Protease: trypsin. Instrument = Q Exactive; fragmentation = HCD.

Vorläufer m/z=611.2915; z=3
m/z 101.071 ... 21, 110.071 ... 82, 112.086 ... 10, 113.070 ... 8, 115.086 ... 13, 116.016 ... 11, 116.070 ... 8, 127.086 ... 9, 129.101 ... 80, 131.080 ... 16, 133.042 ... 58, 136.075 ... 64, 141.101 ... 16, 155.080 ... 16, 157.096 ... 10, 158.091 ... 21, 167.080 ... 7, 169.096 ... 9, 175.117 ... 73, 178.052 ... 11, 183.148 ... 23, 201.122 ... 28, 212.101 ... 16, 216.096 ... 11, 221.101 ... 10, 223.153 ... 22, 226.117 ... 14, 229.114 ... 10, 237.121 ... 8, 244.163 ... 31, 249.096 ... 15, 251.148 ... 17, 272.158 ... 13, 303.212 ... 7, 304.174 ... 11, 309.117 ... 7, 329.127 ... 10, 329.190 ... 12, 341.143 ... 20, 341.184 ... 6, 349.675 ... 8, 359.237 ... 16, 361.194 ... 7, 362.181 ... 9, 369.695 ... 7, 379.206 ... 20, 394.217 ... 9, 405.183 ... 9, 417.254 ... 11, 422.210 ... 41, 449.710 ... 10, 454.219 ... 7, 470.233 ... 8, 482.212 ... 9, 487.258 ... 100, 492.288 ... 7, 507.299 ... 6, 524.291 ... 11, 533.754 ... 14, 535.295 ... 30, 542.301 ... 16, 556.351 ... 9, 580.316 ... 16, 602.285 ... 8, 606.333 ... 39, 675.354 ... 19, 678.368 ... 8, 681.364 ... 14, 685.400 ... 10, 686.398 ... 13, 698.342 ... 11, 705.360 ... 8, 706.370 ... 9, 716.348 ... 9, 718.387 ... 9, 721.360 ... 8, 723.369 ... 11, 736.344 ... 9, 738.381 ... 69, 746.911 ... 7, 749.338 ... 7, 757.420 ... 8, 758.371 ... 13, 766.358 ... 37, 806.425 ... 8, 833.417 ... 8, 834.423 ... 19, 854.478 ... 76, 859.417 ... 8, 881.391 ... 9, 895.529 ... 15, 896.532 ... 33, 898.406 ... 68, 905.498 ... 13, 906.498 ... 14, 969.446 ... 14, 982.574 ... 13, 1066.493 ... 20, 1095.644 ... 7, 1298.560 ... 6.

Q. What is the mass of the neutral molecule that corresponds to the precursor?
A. 1830.853 Da, i.e. (m/z − 1.00728) × 3.

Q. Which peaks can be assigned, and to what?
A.
175.117,y1
303.212,y2
417.254,y3
580.316,y4
681.364,y5
341.184,y5^2
738.381,y6
369.695,y6^2
898.406,y7
449.710,y7^2
969.446,y8
1066.493,y9
533.754,y9^2
157.096,b1
422.210,b3
535.295,b4
606.333,b5
766.358,b6
158.091,y1-17
721.360,y6-17
881.391,y7-17
405.183,b3-17
749.338,b6-17
129.101,a1
394.217,a3
507.299,a4
141.101,int(PA-28)
169.096,int(PA)
223.153,int(HI-28)
251.148,int(HI)
329.127,int(AC[Carbamidomethyl]P)
379.206,int(QHI)
482.212,int(HIAC[Carbamidomethyl])
101.071,imm(Q)
110.071,imm(H)
112.086,imm(R-17)
133.042,imm(C(cam))
136.075,imm(Y)

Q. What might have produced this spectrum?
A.
* [Carbamyl]-LQHIAC[Carbamidomethyl]PAC[Carbamidomethyl]GTYNKR: highly likely, 85%